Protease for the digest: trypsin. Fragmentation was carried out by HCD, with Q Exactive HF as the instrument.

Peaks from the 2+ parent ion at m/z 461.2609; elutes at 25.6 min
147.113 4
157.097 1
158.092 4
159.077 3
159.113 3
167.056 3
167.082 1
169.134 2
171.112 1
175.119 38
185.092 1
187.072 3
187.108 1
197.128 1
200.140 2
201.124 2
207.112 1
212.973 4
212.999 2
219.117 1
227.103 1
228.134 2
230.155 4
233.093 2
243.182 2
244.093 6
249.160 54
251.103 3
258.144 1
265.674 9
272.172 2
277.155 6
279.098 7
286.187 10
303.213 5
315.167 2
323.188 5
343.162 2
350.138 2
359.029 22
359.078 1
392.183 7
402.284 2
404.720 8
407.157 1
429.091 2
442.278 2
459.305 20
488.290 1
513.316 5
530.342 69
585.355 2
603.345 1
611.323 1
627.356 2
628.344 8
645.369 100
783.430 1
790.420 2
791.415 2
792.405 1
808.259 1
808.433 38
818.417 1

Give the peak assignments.
y1 = 175.119, y2 = 303.213, y3 = 402.284, y4 = 459.305, y4++ = 230.155, y5 = 530.342, y5++ = 265.674, y6 = 645.369, y6++ = 323.188, y7 = 808.433, y7++ = 404.720, b2 = 277.155, b3 = 392.183, y1-NH3 = 158.092, y2-NH3 = 286.187, y4-NH3 = 442.278, y5-NH3 = 513.316, y6-H2O = 627.356, y6-NH3 = 628.344, y7-H2O = 790.420, a2 = 249.160, GV internal = 157.097, DA-CO internal = 159.077, DA internal = 187.072, AGV internal = 228.134, DAG internal = 244.093, YD-CO internal = 251.103, YD internal = 279.098, DAGV internal = 343.162, YDA internal = 350.138, YDAG internal = 407.157

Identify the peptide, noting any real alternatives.
LYDAGVKR
Match probability: 99%

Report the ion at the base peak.
The ion at m/z 645.369 is y6, corresponding to the last 6 residues (DAGVKR), charge 1+.

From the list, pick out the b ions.
b2 and b3.

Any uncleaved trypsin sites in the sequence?
1, C-terminal to K7.